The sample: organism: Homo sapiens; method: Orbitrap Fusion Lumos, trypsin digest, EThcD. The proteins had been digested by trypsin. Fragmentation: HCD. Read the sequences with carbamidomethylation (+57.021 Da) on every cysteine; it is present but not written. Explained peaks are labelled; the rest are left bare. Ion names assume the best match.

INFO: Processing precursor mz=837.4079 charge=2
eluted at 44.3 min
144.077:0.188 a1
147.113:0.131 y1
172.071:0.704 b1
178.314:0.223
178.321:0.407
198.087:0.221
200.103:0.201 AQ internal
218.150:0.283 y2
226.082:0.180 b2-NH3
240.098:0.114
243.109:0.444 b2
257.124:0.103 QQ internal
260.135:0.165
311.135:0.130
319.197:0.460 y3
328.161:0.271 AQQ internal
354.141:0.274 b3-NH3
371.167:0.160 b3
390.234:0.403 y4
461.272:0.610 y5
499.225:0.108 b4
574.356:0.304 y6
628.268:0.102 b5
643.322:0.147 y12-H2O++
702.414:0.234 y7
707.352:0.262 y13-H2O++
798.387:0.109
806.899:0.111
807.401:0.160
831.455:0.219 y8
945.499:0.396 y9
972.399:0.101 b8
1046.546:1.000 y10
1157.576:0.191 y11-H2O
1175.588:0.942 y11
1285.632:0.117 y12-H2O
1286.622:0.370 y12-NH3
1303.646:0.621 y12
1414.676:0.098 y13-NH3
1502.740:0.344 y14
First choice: (+43.01)-QAQQETNEQIAATAK (confidence 0.85)
PTMs: carbamylation on the N-terminus
Elemental formula: C67H112N22O28
Precursor error: -0.2 ppm
Share of listed intensity explained: 86%
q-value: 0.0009
Residues whose order the peaks leave open: none